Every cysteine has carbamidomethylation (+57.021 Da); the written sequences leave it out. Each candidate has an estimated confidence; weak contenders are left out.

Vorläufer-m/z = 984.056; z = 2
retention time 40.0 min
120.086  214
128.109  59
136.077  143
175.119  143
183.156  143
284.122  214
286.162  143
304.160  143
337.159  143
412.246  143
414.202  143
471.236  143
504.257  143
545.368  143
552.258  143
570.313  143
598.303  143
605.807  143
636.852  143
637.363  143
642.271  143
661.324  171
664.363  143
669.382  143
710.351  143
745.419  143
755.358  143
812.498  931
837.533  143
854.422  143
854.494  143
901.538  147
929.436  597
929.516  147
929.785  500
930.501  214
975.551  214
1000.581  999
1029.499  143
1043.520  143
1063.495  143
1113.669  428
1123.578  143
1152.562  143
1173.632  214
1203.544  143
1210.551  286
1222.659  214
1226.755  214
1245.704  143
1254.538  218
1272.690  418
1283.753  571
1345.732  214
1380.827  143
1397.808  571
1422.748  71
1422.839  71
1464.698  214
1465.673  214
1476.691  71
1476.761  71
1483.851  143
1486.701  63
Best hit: VWVGQNGLLSTPAVSAVIR
Chance of being right: 90%
PTMs: none
Monoisotopic mass: 1966.1000 Da
Matched intensity: 33%
Backbone bonds with an ion: 8 of 18
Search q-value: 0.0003
Protein: phosphoglucomutase (alpha-D-glucose-1,6-bisphosphate-dependent) (CEY00_Acc28398, A0A2R6PGP8)
Species: Actinidia chinensis
Precursor neutral mass: 1966.097 Da
Residues the ladder does not order: V1-Q5, S10-T11, P12-V14, S15-I18
Interpreted peaks:
120.086  214 "?"
128.109  59 "?"
136.077  143 "?"
175.119  143 "y1+"
183.156  143 "?"
284.122  214 "?"
286.162  143 "?"
304.160  143 "?"
337.159  143 "?"
412.246  143 "?"
414.202  143 "?"
471.236  143 "int WVGQ"
504.257  143 "?"
545.368  143 "?"
552.258  143 "?"
570.313  143 "b5+"
598.303  143 "?"
605.807  143 "?"
636.852  143 "?"
637.363  143 "?"
642.271  143 "?"
661.324  171 "?"
664.363  143 "?"
669.382  143 "?"
710.351  143 "?"
745.419  143 "?"
755.358  143 "?"
812.498  931 "y8+"
837.533  143 "?"
854.422  143 "?"
854.494  143 "?"
901.538  147 "?"
929.436  597 "?"
929.516  147 "?"
929.785  500 "?"
930.501  214 "?"
975.551  214 "p-NH3++"
1000.581  999 "y10+"
1029.499  143 "?"
1043.520  143 "?"
1063.495  143 "?"
1113.669  428 "y11+"
1123.578  143 "?"
1152.562  143 "?"
1173.632  214 "?"
1203.544  143 "?"
1210.551  286 "?"
1222.659  214 "?"
1226.755  214 "y12+"
1245.704  143 "?"
1254.538  218 "?"
1272.690  418 "?"
1283.753  571 "y13+"
1345.732  214 "?"
1380.827  143 "?"
1397.808  571 "y14+"
1422.748  71 "b14+"
1422.839  71 "?"
1464.698  214 "?"
1465.673  214 "?"
1476.691  71 "?"
1476.761  71 "?"
1483.851  143 "?"
1486.701  63 "?"

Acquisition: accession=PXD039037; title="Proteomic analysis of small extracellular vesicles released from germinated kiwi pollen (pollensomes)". This sample is of Actinidia chinensis origin. Extracellular vesicles (pollensomes) were isolated from the medium of kiwi pollen germinated in vitro and profiled by proteomics. The aim was to characterise the vesicle proteome and its markers such as ALIX homolog. Sample conditions: material: extracellular vesicles from pollen; treatment: germinated pollen; medium: germination medium (10% sucrose, boric acid, calcium nitrate). Proteins were subjected to digestion with trypsin. What were the spectra measured on? TripleTOF 6600.